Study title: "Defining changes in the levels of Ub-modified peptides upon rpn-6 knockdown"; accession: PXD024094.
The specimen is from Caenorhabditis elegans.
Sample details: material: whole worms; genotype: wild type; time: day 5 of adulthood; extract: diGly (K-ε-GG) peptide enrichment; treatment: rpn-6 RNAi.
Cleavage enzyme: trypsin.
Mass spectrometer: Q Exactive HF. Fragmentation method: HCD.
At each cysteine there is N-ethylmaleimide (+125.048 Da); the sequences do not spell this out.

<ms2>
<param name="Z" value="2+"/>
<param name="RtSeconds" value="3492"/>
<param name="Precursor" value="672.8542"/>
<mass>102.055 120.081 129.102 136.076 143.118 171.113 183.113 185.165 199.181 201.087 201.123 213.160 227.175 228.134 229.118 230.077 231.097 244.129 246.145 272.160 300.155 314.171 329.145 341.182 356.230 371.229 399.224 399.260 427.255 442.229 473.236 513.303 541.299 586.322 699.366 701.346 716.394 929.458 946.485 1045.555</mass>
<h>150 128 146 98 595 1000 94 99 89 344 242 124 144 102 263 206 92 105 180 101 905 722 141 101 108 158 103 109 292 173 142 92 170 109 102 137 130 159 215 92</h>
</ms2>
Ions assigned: {"171.11": "b2", "300.16": "b3", "143.12": "a2", "201.09": "int. AE", "229.12": "y2-NH3", "201.12": "int. VT", "946.49": "y7", "230.08": "int. DN", "246.15": "y2", "929.46": "y7-NH3", "371.23": "a4", "102.06": "immonium E", "473.24": "int. TEK(gg)", "716.39": "y5", "586.32": "int. TEK(gg)L", "356.23": "int. K(gg)L", "399.22": "b4", "699.37": "y5-NH3", "228.13": "y2-H2O", "272.16": "a3", "183.11": "int. VT-H2O", "1045.56": "y8", "231.10": "int. TE"}
First choice: VAEVTEK(gg)LDNL - 0.99
Modified residues: a diglycine remnant of ubiquitin on K7
Calculated monoisotopic mass: 1343.6933 Da
Precursor error: +0.4 ppm
Share of listed intensity explained: 66%
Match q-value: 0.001
Protein: CSD domain-containing protein (cey-4, G5EDV3)
Location: 18-28
Observed mass: 1343.694 Da
Order not shown by the fragments: V1-A2, T5-E6, K7-D9, N10-L11